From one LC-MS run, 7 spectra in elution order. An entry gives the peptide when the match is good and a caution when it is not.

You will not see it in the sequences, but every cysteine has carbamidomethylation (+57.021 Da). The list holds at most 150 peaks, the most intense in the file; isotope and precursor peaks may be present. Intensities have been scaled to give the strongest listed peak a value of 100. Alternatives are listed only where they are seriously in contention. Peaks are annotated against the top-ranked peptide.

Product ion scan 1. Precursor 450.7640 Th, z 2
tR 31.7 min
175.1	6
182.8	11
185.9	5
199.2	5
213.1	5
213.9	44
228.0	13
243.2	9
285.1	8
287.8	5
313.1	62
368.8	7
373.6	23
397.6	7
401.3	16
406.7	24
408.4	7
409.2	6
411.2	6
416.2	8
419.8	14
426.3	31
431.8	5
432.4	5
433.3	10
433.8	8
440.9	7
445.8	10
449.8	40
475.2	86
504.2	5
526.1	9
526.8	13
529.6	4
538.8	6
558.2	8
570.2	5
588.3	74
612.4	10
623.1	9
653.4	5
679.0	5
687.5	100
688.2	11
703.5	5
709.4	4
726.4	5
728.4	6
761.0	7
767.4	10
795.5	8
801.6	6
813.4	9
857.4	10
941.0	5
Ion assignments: [(175.1, "y1"), (475.2, "y3"), (588.3, "y4"), (687.5, "y5"), (401.3, "y6^2"), (213.9, "b2"), (313.1, "b3"), (426.3, "b4"), (726.4, "b6"), (709.4, "b6-NH3"), (285.1, "a3")]
Possible identities:
1. VNVLYHR: 0.85
PTMs: none
Mass error: +17.4 ppm
Protein match: Ribosome hibernation promoting factor (raiA, A0A975BJF1)
Observed mass: 899.513 Da

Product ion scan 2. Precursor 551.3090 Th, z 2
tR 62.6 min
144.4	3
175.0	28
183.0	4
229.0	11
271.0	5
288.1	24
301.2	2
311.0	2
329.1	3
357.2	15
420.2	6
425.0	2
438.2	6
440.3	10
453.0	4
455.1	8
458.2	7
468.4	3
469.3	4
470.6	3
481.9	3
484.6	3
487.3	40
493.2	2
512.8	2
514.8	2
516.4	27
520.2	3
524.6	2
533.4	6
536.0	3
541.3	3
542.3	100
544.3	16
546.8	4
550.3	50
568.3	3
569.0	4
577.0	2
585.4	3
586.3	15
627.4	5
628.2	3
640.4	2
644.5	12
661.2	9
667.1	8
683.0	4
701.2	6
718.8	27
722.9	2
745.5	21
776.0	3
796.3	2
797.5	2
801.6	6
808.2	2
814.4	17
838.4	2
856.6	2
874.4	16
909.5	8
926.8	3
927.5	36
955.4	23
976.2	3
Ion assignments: [(175.0, "y1"), (288.1, "y2"), (516.4, "y4"), (644.5, "y5"), (745.5, "y6"), (874.4, "y7"), (487.3, "y8^2"), (357.2, "b4"), (458.2, "b5"), (586.3, "b6"), (701.2, "b7"), (814.4, "b8"), (927.5, "b9"), (627.4, "y5-NH3"), (955.4, "y8-H2O"), (440.3, "b5-H2O"), (568.3, "b6-H2O"), (796.3, "b8-H2O"), (909.5, "b9-H2O"), (329.1, "a4"), (542.3, "precursor-H2O^2")]
Possible identities:
1. GAVETQDLIR: 0.98
PTMs: none
Mass error: +18.9 ppm
Protein match: Tungsten-containing aldehyde:ferredoxin oxidoreductase (bamB, A0A975BT57)
Observed mass: 1100.603 Da

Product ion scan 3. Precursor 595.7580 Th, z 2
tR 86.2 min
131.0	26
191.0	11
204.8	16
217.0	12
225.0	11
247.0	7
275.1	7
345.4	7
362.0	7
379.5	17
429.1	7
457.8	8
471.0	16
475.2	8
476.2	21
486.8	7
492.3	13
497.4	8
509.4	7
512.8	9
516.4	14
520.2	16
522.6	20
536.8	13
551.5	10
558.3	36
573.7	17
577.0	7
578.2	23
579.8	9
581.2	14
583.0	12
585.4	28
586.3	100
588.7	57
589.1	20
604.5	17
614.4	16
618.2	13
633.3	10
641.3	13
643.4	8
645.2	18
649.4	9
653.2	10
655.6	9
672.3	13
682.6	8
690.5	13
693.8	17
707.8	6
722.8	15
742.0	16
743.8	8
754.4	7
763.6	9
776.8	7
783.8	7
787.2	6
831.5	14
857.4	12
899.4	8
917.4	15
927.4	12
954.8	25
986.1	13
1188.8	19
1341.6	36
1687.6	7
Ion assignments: [(429.1, "y4"), (558.3, "y5"), (857.4, "y7"), (520.2, "b4"), (633.3, "b5"), (653.2, "y6-H2O"), (831.5, "b7-H2O"), (492.3, "a4"), (522.6, "y9^2 or b9^2"), (586.3, "precursor-H2O^2")]
Possible identities:
1. FDAWLESHGE: 0.70
Observed mass: 1189.501 Da

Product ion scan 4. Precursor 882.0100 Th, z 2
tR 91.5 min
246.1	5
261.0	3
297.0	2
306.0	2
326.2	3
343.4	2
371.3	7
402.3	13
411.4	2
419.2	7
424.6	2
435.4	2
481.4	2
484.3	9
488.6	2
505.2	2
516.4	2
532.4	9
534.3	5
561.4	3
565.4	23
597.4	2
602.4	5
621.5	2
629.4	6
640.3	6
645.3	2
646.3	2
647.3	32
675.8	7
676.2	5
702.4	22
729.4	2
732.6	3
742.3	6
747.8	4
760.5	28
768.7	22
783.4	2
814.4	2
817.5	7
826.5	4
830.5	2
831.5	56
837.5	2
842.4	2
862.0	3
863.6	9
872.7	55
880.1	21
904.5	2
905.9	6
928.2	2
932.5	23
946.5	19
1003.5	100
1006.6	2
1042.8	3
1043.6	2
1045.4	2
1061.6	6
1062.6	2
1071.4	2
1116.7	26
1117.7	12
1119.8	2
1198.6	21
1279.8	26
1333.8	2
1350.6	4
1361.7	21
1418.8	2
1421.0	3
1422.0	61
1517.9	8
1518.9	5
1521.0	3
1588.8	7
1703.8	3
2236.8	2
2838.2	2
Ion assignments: [(647.3, "y5"), (760.5, "y6"), (831.5, "y7"), (1421.0, "y13"), (932.5, "b10"), (1003.5, "b11"), (1116.7, "b12"), (1588.8, "b16"), (629.4, "y5-H2O"), (814.4, "y7-NH3"), (326.2, "b4-NH3"), (729.4, "b8-H2O"), (1198.6, "b13-NH3"), (872.7, "precursor-H2O^2"), (1117.7, "b12 13C")]
Possible identities:
1. GLATAIYGNAAIVM[+15.9949]LIR: 0.45
Observed mass: 1762.005 Da

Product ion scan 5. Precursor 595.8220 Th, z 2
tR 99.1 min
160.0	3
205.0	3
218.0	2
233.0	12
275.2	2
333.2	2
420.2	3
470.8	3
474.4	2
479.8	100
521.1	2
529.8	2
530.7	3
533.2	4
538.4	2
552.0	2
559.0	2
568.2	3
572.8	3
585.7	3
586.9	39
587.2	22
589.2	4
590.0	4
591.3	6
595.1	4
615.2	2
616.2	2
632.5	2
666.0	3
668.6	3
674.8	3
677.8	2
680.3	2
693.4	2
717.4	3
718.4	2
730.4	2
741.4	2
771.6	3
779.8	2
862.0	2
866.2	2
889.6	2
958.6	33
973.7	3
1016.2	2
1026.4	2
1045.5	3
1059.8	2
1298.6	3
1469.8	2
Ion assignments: [(420.2, "y4"), (533.2, "y5"), (632.5, "y6"), (958.6, "y9"), (479.8, "y9^2"), (233.0, "b2"), (771.6, "b7"), (973.7, "b9"), (470.8, "y9-H2O^2"), (205.0, "a2"), (586.9, "precursor-H2O^2")]
Possible identities:
1. MTPTQVLAMAK: 0.85
PTMs: none
Mass error: +8.0 ppm
Protein match: Glutamine synthetase (glnA, A0A975GRT3)
Observed mass: 1189.629 Da

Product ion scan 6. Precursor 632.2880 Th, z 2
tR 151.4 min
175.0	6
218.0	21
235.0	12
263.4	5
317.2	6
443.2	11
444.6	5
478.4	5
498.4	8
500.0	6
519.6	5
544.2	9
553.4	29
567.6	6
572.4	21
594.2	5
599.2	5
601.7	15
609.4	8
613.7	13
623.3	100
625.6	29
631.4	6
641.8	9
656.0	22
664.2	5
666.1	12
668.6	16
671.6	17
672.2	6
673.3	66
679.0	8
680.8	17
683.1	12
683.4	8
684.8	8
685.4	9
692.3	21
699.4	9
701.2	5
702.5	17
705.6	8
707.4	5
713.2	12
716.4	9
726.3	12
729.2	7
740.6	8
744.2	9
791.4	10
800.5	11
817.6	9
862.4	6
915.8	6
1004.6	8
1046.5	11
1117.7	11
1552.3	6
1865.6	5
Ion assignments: nothing assigned
Possible identities: none found
Observed mass: 1262.561 Da

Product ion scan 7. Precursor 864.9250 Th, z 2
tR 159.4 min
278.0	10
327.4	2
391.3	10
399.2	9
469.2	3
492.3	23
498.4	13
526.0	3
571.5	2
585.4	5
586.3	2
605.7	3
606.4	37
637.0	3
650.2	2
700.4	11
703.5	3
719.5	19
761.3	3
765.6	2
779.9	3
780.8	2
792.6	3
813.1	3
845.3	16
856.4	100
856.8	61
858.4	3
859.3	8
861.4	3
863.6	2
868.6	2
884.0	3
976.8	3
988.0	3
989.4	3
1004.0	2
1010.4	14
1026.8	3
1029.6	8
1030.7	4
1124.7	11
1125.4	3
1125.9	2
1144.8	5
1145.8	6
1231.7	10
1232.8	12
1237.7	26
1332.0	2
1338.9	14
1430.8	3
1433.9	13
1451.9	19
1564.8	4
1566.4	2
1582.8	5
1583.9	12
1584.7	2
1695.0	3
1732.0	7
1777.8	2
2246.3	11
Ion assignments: [(278.0, "y2"), (391.3, "y3"), (492.3, "y4"), (606.4, "y5"), (719.5, "y6"), (1029.6, "y8"), (1144.8, "y9"), (1231.7, "y10"), (779.9, "y13^2"), (399.2, "b4"), (498.4, "b5"), (585.4, "b6"), (700.4, "b7"), (1010.4, "b9"), (1237.7, "b11"), (1338.9, "b12"), (1451.9, "b13"), (1582.8, "b14"), (1433.9, "b13-H2O"), (1564.8, "b14-H2O"), (856.4, "precursor-H2O^2"), (856.8, "precursor-NH3^2"), (586.3, "b6 13C"), (1030.7, "y8 13C")]
Possible identities:
1. AVEVVSDYFLNTLMK: 0.99
PTMs: none
Mass error: -26.0 ppm
Protein match: Enoyl-CoA hydratase/isomerase (dnm_055580, A0A975GQ43)
Observed mass: 1727.835 Da

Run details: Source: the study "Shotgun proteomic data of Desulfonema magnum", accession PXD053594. The sample under study is from Desulfonema magnum str. Montpellier. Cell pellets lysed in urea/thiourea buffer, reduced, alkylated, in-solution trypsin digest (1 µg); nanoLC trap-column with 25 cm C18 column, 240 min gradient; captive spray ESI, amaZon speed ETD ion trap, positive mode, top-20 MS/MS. Experimental condition: material: cells; medium: benzoate; extract: whole-cell lysate, in-solution tryptic digest (shotgun). Proteolysis: trypsin. Spectra were acquired on Bruker Daltonics amaZon series. Fragment m/z values are accurate only to about 0.5.